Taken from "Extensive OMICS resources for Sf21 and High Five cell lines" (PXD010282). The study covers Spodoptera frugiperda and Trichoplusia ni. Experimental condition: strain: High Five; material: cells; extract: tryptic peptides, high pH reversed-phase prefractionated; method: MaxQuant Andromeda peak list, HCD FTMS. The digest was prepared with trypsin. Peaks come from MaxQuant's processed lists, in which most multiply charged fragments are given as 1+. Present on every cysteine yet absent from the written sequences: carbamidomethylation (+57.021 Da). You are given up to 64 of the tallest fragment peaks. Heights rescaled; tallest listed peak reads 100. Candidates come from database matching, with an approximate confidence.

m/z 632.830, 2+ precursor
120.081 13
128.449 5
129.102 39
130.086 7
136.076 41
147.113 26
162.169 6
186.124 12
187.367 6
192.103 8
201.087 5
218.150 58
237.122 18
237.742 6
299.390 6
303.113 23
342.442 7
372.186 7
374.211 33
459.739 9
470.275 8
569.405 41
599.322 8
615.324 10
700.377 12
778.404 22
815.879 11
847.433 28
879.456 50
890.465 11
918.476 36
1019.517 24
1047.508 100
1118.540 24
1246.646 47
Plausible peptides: {"RLAEETFAEAK": 0.99}
Backbone bonds with an ion: 6 of 10 | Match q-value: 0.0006 | Order not shown by the fragments: R1-E4, T6-F7
Labelled peaks:
imm(F): 120.081
y1-H2O: 129.102
y1-NH3: 130.086
y1: 147.113
internal AE: 201.087
y2: 218.150
b8++: 459.739
b4: 470.275
b5: 599.322
b7: 847.433
b8: 918.476
a9: 1019.517
b9: 1047.508
b10: 1118.540